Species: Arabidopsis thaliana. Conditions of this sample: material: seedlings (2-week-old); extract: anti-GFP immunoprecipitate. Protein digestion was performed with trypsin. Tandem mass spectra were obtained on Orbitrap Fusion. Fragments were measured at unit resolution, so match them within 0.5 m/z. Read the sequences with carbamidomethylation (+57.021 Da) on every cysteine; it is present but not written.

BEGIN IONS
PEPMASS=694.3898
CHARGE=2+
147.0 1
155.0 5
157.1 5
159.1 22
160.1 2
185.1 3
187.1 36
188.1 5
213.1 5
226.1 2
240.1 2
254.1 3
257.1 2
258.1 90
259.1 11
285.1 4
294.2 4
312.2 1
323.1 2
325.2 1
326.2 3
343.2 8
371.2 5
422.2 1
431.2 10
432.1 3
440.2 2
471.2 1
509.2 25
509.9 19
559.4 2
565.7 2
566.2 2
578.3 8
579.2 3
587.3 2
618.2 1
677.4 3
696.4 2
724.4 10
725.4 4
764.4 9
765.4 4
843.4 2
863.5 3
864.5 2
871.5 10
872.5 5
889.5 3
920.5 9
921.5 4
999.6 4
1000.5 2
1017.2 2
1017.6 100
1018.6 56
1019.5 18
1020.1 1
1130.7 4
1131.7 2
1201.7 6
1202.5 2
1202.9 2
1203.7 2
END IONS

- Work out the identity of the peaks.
  294.2 y2 +FK
431.2 y3 +H
578.3 y4 +F
677.4 y5 +V
764.4 y6 +S
863.5 y7 +V
920.5 y8 +G
1017.6 y9 +P
509.2 y9^2+
1130.7 y10 +L
565.7 y10^2+
1201.7 y11 +A
187.1 b2 +SV
258.1 b3 +A
371.2 b4 +L
999.6 y9-H2O
240.1 b3-H2O
159.1 a2
343.2 a4
432.1 y3 isotope
579.2 y4 isotope
765.4 y6 isotope
864.5 y7 isotope
921.5 y8 isotope
1018.6 y9 isotope
1131.7 y10 isotope

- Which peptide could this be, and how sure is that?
  SVALPGVSVFHFK (high)